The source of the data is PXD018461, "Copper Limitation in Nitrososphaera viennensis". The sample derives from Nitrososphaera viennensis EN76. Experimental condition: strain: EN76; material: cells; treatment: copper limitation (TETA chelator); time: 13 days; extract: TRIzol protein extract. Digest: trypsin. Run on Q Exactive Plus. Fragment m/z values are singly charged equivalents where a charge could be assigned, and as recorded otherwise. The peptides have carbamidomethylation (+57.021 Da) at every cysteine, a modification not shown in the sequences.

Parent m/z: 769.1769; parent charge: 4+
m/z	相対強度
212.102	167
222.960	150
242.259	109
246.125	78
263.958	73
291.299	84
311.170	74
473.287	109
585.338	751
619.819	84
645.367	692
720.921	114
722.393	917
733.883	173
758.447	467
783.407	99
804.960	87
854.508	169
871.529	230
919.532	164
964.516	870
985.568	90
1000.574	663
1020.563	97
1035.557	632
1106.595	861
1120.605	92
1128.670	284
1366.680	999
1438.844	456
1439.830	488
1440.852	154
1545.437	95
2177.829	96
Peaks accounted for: 473.287 = y5 | 645.367 = y7 +TA | 758.447 = y8 +L | 871.529 = y9 +L | 1000.574 = y10 +E | 1128.670 = y11 +K | 1438.844 = y14 +PNV | 804.960 = y16^2 +VA | 854.508 = y17^2 +V | 585.338 = b5 | 722.393 = b6 +H | 964.516 = b8 +IE | 1035.557 = b9 +A | 1106.595 = b10 +A | 1366.680 = b12 +ME | 212.102 = internal PN | 311.170 = internal PNV
Peptide: RILSDHIEAAMEVVAPNVKELLTAAVGAR (prob. 0.99)
PTMs: none
Molecular formula: C134H229N39O41S
Calculated mass: 3072.6754 Da
Cleavages seen: 14 of 28
Protein match: Putative pre-mRNA processing ribonucleoprotein, snoRNA-binding domain (NVIE_017460, A0A060HHE1)
Position in protein: 249-277
Species: Nitrososphaera viennensis
Measured neutral mass: 3072.678 Da